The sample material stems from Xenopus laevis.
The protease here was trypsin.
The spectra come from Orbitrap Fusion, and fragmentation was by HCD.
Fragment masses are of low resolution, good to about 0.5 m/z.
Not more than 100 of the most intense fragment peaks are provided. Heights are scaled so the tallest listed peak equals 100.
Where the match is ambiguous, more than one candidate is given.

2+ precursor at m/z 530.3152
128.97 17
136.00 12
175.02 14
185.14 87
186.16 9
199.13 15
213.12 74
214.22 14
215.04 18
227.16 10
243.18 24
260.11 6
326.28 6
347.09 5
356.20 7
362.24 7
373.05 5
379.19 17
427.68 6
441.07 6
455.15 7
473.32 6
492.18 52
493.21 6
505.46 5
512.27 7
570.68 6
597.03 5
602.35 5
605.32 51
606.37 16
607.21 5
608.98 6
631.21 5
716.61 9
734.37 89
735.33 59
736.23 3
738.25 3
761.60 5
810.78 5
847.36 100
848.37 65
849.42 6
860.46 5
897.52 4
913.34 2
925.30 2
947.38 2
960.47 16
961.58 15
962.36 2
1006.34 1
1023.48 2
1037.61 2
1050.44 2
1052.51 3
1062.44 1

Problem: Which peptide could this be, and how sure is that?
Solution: {"VLIEILCTR": 0.99}

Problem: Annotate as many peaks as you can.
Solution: y1 175.02 | y3 379.19 | y4 492.18 | y5 605.32 | y6 734.37 | y7 847.36 | y8 960.47 | b2 213.12 | b3 326.28 | b4 455.15 | a2 185.14 | y4 iso1 493.21 | y5 iso1 606.37 | y7 iso1 848.37

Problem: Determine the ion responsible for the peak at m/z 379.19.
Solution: mz=379.19; ion=y3; description=the last 3 residues (CTR), charge 1+

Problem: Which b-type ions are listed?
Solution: b2, b3 and b4.